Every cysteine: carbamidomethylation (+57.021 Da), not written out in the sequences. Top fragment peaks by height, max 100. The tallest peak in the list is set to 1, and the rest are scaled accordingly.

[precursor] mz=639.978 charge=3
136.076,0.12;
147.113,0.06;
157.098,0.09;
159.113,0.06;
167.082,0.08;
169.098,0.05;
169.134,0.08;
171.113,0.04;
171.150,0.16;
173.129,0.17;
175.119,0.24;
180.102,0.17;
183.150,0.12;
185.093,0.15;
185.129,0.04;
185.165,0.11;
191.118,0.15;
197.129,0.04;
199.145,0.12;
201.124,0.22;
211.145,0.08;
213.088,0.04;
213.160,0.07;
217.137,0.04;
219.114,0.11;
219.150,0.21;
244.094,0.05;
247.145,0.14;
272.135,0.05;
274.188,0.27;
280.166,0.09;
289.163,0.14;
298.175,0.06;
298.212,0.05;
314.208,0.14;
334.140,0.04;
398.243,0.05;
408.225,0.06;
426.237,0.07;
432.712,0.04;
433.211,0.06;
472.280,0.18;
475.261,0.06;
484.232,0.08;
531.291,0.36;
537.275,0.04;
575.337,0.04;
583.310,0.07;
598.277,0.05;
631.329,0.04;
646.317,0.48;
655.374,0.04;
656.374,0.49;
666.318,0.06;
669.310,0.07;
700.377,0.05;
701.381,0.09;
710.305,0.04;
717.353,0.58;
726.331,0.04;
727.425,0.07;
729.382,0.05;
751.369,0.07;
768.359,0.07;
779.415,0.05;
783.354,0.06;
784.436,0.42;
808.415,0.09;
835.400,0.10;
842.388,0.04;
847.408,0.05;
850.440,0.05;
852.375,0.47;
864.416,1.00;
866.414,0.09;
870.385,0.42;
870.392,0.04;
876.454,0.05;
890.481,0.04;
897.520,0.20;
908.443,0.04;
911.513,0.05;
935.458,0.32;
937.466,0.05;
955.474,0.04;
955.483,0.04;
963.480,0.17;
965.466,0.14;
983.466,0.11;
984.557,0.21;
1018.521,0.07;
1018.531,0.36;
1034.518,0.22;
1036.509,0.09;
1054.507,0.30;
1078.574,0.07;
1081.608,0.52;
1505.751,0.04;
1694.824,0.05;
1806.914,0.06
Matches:
1) AAFGHGGAGGSLAFADLENR 99%
Elemental formula: C83H124N26O27; Calculated mass: 1916.9129 Da; Intensity explained: 39%; Cleavages seen: 13 of 19; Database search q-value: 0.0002; Taxon: Streptomyces rimosus; Precursor neutral mass: 1916.912 Da
Assignments:
175.119	y1
289.163	y2
531.291	y4
646.317	y5
717.353	y6
864.416	y7
432.712	y7^2
935.458	y8
484.232	b5
598.277	b7
669.310	b8
726.331	b9
783.354	b10
870.385	b11
983.466	b12
1054.507	b13
272.135	b3-18
852.375	b11-18
965.466	b12-18
1036.509	b13-18
842.388	a11
955.474	a12
334.140	internal-FAD

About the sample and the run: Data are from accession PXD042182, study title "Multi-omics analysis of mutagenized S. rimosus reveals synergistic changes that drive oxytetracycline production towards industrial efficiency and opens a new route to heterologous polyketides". The analysed material came from Streptomyces rimosus subsp. rimosus. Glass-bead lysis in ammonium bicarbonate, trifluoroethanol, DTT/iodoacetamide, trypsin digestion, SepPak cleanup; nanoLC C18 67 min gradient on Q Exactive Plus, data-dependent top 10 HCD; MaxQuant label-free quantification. The digest was prepared with trypsin. Fragments with a clear isotope pattern were recalculated as singly charged ions.